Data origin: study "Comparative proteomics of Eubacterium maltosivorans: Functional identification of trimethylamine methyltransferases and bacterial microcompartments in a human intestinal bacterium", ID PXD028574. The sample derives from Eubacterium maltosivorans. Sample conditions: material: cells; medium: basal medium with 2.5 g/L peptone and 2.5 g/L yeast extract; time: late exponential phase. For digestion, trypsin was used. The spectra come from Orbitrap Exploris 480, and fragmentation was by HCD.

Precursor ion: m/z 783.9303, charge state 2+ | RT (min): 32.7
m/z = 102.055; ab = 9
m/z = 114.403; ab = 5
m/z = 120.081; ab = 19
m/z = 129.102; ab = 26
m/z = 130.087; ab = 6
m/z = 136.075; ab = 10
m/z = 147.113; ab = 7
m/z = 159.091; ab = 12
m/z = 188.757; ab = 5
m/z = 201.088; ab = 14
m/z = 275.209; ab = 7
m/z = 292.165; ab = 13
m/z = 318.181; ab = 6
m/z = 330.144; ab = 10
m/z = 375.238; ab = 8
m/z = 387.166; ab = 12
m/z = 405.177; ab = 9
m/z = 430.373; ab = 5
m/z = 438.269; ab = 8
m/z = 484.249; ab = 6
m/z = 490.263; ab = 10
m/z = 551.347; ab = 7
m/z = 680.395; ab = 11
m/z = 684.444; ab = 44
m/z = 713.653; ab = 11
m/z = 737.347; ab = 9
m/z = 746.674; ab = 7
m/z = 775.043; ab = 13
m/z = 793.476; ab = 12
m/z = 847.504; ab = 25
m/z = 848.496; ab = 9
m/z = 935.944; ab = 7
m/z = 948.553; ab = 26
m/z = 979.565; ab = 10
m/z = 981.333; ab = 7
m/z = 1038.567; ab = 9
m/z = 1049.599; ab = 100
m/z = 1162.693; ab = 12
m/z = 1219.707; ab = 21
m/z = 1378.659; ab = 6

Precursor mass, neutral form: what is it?
Take the m/z, subtract 1.00728, multiply what remains by 2, and you get 1565.846 Da.

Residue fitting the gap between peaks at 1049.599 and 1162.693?
Here the gap is 113.094, a match for leucine or isoleucine (L/I) with its residue mass of 113.084.

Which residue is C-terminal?
R (arginine).

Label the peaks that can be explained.
375.24,y3
684.44,y6
847.50,y7
948.55,y8
1049.60,y9
1162.69,y10
1219.71,y11
201.09,b2
405.18,b4
330.14,b3-H2O
387.17,b4-H2O
102.06,a1
318.18,int(FGI)
120.08,immonium F
136.08,immonium Y

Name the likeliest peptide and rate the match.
{"EAFGITTYPIVTVR": "99%"}

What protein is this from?
Orotate phosphoribosyltransferase (pyrE, A0A4P9CBM0), residues 174 to 187.

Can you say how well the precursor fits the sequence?
With a calculated m/z of 783.9299, the error comes to +0.4 ppm.